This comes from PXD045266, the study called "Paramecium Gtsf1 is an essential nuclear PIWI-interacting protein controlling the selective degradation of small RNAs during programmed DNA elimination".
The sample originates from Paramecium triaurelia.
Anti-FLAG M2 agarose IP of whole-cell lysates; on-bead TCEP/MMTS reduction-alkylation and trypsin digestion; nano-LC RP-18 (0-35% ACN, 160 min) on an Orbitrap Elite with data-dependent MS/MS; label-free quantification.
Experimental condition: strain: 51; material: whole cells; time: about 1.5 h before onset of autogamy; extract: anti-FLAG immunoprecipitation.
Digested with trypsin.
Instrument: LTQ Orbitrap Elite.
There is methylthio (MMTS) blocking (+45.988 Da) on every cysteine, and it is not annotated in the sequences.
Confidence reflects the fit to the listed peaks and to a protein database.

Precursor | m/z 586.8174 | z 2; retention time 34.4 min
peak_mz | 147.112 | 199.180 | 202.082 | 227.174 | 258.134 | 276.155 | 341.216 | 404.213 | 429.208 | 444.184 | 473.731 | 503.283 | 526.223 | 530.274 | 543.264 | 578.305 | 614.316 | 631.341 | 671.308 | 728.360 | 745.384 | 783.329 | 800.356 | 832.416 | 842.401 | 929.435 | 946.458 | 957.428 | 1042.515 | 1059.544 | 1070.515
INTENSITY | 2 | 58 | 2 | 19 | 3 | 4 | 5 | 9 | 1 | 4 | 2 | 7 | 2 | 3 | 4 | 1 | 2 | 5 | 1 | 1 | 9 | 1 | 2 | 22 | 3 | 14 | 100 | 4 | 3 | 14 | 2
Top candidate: IINSNQVQEK - very high
Mods: none | Elemental formula: C49H85N15O18 | Precursor mass error: +0.5 ppm | Matched intensity: 93% | Measured neutral mass: 1171.620 Da | Stretches of unproven order: none
What each peak is: 147.112 -> y1; 199.180 -> a2; 202.082 -> int(NS); 227.174 -> b2; 276.155 -> y2; 341.216 -> b3; 404.213 -> y3; 429.208 -> int(INSN); 444.184 -> int(NSNQ); 473.731 -> y8 2+; 503.283 -> y4; 530.274 -> y9 2+; 578.305 -> precursor-NH3 2+; 614.316 -> y5-NH3; 631.341 -> y5; 728.360 -> y6-NH3; 745.384 -> y6; 832.416 -> y7; 929.435 -> y8-NH3; 946.458 -> y8; 1042.515 -> y9-NH3; 1059.544 -> y9